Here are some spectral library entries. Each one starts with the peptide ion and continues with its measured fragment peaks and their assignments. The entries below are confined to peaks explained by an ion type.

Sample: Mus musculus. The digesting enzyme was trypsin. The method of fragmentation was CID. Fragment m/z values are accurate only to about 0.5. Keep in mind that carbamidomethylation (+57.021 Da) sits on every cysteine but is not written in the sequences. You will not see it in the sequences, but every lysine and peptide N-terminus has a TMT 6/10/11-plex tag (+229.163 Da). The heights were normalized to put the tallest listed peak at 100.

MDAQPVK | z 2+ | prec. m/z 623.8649
572.27   100 (y3)
476.14   97 (b2)
771.30   73 (y5)
675.19   71 (b4)
615.02   52 (precursor-H2O++)
376.25   34 (y1)
871.30   23 (b6)
547.18   23 (b3)
886.31   19 (y6)
361.23   12 (b1)
700.50   12 (y4)
647.21   11 (a4)
683.29   10 (y4-NH3)
573.23   10 (y3 13C)
676.29   8 (b4 13C)
Est. probability: 0.99

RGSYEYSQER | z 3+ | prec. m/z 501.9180
492.95   100 (b6++)
665.42   99 (b9++ or a4)
496.07   76 (precursor-H2O+++)
682.25   39 (y5)
411.88   39 (b5++)
600.94   35 (b8++)
519.23   31 (y4)
432.09   20 (y3)
175.14   19 (y1)
536.82   16 (b7++)
811.28   10 (y6)
513.24   10 (b3-NH3)
Est. probability: 0.99

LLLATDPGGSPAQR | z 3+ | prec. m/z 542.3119
385.39   100 (y8++)
536.40   47 (precursor-H2O+++)
856.27   31 (b6)
857.33   21 (b6 13C)
528.46   17 (y11++)
578.05   16 (b10++)
769.13   14 (y8)
471.17   11 (y4)
477.38   11 (b7++)
534.36   9 (b9++)
505.98   8 (b8++)
569.12   6 (b3)
640.27   6 (b4)
442.59   5 (y9++)
672.12   4 (y7)
493.28   4 (y10++)
615.18   4 (y6)
741.25   4 (b5)
472.17   3 (y4 13C)
558.15   3 (y5)
641.21   3 (b4 13C)
673.20   2 (y7 13C)
Est. probability: 0.99

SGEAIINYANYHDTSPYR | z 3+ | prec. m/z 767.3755
687.13   100 (b5)
750.71   61 (y12++)
914.31   50 (b7)
875.06   39 (y7)
800.09   39 (b6)
576.81   37 (y9++)
839.61   36 (b13++)
688.02   36 (b5 13C)
1063.58   31 (b17++)
519.62   29 (y8++)
435.19   28 (y3)
623.08   27 (y5)
876.00   26 (y7 13C)
575.00   24 (b9++)
694.15   24 (y11++)
889.88   24 (b14++)
1262.38   23 (b10)
1152.12   23 (y9)
Est. probability: 0.99